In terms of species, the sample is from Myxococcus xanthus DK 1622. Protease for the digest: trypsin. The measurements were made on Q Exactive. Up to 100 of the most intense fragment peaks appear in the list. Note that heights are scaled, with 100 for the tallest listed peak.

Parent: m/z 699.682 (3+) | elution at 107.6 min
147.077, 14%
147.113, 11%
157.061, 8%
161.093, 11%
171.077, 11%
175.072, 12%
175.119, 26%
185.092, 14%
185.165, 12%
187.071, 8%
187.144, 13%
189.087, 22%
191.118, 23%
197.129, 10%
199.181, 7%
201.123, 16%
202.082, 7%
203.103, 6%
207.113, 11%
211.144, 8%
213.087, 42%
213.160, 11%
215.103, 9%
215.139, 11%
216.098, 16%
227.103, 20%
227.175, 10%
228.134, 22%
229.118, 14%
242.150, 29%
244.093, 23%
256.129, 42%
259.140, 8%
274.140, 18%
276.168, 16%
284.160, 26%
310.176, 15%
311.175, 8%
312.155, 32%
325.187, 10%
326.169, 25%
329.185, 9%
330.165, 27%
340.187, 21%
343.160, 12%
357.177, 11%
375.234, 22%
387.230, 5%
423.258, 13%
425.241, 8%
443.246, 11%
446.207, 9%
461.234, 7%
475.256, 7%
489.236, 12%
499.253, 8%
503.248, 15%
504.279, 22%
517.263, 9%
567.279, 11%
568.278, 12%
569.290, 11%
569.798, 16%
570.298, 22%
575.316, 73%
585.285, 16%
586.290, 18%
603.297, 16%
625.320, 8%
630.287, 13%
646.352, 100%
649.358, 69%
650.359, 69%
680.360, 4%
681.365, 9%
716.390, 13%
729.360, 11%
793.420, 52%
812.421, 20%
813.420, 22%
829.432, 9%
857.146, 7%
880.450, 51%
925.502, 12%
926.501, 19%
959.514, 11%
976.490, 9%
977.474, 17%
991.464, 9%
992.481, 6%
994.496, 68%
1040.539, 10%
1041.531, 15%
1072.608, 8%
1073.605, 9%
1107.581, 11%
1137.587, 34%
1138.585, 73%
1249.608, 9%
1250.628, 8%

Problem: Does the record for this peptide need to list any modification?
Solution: Modifications to report: none.

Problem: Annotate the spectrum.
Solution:
161.093  a2
171.077  b2-H2O
175.119  y1
189.087  b2
259.140  y2-NH3
276.168  y2
284.160  b3-H2O
312.155  internal EVT-H2O
329.185  internal TIN
330.165  internal EVT
343.160  internal VDQ
357.177  internal DQL
375.234  y3
446.207  internal NTMV
489.236  y9-NH3++
499.253  b5-H2O
504.279  y4
517.263  b5
575.316  y5
630.287  b6-H2O
646.352  y6
729.360  b7-H2O
793.420  y7
880.450  y8
976.490  y9-H2O
977.474  y9-NH3
994.496  y9
1107.581  y10

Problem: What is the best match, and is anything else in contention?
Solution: STINTMVDQLNSFAAEVTR [99%]
Probable second peptide in the scan: SSVLDTILQPDLYPELYK, 3+, precursor 698.71. Ions: y1 147.113, b2 175.072, b3 274.140, y2 310.176, y3 423.258, b6 603.297, y5 649.358, y6 812.421, y7 925.502, y9 1137.587